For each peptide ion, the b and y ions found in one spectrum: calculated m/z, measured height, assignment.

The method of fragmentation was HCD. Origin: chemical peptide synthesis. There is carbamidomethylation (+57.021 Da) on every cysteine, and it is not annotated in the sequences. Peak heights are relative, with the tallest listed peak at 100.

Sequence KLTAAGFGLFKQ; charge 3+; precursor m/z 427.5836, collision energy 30
147.076	4	y1
211.624	3	y3^2+
242.186	4	b2
243.158	2	b5^2+
268.166	13	y4^2+
271.668	2	b6^2+
275.171	41	y2
343.234	3	b3
345.203	2	b7^2+
414.271	21	b4
422.240	67	y3
485.308	15	b5
535.324	11	y4
542.330	100	b6
592.345	44	y5
689.398	7	b7
739.414	2	y6
746.420	24	b8
796.435	2	y7
859.504	3	b9
1006.572	1	b10

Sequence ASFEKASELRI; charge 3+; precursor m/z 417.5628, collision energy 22
159.076	16	b2
288.203	1	y2
401.287	7	y3
408.751	11	y7^2+
473.272	15	y8^2+
530.330	3	y4
546.806	100	y9^2+
563.282	1	b5
590.322	71	y10^2+
617.362	7	y5
688.399	9	y6
816.494	3	y7

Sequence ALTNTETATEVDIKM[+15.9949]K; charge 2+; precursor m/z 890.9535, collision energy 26
294.148	25	y2
422.243	50	y3
535.327	50	y4
630.309	12	b6
650.354	38	y5
748.369	38	y13^2+
749.423	25	y6
798.893	100	y14^2+
878.465	25	y7
979.513	38	y8
1050.550	50	y9
1151.598	62	y10
1280.640	50	y11
1381.688	25	y12

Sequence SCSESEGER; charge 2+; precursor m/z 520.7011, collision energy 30
175.119	7	y1
248.070	32	b2
335.102	4	b3
361.183	12	y3
477.185	7	y8^2+
490.226	6	y4
577.258	27	y5
706.300	22	y6
793.332	100	y7